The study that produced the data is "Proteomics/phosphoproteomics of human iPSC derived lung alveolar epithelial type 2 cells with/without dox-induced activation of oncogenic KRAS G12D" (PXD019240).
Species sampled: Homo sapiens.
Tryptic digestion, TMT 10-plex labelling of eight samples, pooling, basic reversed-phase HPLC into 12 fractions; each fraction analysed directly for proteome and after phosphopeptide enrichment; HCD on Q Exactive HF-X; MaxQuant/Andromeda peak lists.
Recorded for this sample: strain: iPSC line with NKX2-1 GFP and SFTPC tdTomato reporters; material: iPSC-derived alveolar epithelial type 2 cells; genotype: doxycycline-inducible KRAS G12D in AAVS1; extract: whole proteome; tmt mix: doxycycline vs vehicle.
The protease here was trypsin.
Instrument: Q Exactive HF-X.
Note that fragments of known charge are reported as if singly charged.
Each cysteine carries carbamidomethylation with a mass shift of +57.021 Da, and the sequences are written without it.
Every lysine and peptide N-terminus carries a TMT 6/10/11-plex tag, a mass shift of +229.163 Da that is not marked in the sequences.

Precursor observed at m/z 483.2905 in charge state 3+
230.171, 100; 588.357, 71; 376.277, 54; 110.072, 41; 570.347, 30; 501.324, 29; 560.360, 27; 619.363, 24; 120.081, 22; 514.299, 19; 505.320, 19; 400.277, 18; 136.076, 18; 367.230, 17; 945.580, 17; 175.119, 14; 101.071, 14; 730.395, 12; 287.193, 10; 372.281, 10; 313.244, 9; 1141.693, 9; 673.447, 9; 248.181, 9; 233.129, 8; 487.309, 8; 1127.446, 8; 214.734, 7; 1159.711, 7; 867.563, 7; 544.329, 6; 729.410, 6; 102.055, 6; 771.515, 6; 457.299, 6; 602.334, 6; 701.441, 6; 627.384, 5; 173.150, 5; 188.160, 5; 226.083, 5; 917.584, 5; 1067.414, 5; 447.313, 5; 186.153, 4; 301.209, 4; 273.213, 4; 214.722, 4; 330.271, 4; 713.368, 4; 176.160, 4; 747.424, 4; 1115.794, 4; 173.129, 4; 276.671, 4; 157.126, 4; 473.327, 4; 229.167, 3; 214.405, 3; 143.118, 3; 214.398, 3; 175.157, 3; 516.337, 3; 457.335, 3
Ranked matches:
- GLTSIQNEK (99%)
Elemental formula: C57[13C]8H112N14[15N]2O20; Calculated monoisotopic mass: 1446.8448 Da; Bond coverage: 8 of 8; From protein: Zinc finger FYVE domain-containing protein 16 (ZFYVE16, Q7Z3T8); Location: 87-95; Measured neutral mass: 1446.850 Da
Fragment matches: 376.277 = y1+ +K; 505.320 = y2+ +E; 619.363 = y3+ +N; 747.424 = y4+ +Q; 287.193 = b1+ +G; 400.277 = b2+ +L; 501.324 = b3+ +T; 588.357 = b4+ +S; 701.441 = b5+ +I; 487.309 = y2-H2O+; 602.334 = y3-NH3+; 729.410 = y4-H2O+; 730.395 = y4-NH3+; 570.347 = b4-H2O+; 372.281 = a2+; 473.327 = a3+; 560.360 = a4+; 673.447 = a5+; 101.071 = Imm-Q; 102.055 = Imm-E; 230.171 = intact tag